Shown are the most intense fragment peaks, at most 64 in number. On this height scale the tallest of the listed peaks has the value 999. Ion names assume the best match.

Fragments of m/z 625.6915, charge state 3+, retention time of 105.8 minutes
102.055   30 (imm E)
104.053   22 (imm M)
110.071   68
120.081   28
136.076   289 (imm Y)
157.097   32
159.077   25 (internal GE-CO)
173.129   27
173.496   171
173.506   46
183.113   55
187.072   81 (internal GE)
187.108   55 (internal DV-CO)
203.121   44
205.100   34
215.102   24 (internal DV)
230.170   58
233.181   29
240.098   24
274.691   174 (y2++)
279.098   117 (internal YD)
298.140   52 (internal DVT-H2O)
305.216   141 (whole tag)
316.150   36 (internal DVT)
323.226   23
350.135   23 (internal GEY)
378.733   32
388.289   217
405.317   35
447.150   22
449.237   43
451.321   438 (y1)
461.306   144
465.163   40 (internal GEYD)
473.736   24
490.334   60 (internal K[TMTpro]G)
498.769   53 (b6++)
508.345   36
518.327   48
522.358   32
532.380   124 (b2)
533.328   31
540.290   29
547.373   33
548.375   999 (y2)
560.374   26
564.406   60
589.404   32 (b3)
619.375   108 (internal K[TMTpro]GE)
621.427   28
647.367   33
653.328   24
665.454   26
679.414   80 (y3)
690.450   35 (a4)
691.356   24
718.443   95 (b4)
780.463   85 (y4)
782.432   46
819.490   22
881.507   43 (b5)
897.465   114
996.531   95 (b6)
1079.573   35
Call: VK[TMTpro]GEYDVTMPK[TMTpro] (0.99)
Modifications: a TMTpro tag on K2 and a TMTpro tag on K11
Elemental formula: C72[13C]14H141N15[15N]4O24S
Monoisotopic mass: 1874.0469 Da
Precursor error: +3.1 ppm
Bond coverage: 9 of 10
Protein match: AHNAK nucleoprotein (Ahnak, E9Q616)
Species: Mus musculus
Measured neutral mass: 1874.053 Da

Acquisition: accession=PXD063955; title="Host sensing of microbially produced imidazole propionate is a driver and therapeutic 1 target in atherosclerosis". The sample derives from Mus musculus. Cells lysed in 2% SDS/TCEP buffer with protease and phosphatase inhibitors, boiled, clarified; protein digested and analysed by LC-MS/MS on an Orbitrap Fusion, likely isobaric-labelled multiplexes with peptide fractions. Proteins were subjected to digestion with trypsin. MS/MS on Orbitrap Fusion, fragmentation by HCD.